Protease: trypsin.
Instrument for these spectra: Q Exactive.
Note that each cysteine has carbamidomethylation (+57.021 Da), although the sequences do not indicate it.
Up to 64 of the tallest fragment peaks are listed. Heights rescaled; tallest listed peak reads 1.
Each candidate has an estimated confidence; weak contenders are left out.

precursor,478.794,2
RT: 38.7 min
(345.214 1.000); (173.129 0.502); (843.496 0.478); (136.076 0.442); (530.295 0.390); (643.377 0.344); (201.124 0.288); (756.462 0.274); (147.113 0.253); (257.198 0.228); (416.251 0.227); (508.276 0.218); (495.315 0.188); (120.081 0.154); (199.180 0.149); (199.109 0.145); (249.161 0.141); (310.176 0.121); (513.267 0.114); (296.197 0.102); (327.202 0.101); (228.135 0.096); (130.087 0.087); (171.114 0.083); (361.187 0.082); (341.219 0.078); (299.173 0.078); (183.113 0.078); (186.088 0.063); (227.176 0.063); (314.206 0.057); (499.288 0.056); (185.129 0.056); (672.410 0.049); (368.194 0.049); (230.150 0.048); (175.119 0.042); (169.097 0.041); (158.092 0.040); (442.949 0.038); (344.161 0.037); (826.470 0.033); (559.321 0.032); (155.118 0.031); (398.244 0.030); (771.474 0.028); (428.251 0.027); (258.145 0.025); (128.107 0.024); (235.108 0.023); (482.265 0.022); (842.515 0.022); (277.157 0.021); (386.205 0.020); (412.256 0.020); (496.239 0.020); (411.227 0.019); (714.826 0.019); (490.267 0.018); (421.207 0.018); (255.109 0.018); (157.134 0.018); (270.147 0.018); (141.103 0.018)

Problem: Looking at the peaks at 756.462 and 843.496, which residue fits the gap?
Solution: Measured gap 87.034 versus residue mass 87.032: a match to serine (S).

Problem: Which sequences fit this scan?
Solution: ISLINAPTK
Estimated confidence: confident

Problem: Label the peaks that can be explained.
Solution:
y1-NH3: 130.087
internal-AP-CO: 141.103
y1: 147.113
internal-NA-CO: 158.092
internal-AP: 169.097
internal-PT-CO: 171.114
a2: 173.129
b2-H2O: 183.113
internal-NA: 186.088
internal-PT: 199.109
internal-LI-CO: 199.180
b2: 201.124
internal-LI: 227.176
internal-IN: 228.135
y2-H2O: 230.150
internal-APT: 270.147
b3-H2O: 296.197
internal-INA: 299.173
b3: 314.206
y3-H2O: 327.202
internal-LIN: 341.219
y3: 345.214
y4-H2O: 398.244
internal-LINA: 412.256
y4: 416.251
internal-SLIN: 428.251
y5-NH3: 513.267
y5: 530.295
y6: 643.377
y7: 756.462
y8-NH3: 826.470
y8: 843.496

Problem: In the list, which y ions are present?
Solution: y1, y3, y4, y5, y6, y7 and y8.

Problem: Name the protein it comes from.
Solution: Aminopeptidase (FUT82_09760, A0AAE6IU81, Treponema phagedenis), residues 259 to 267; the same sequence is also encoded elsewhere (other genes: 1).

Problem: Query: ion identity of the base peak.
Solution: That peak, m/z 345.214, is y3: the last 3 residues (PTK), charge 1+.

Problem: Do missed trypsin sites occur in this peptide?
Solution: The peptide contains none.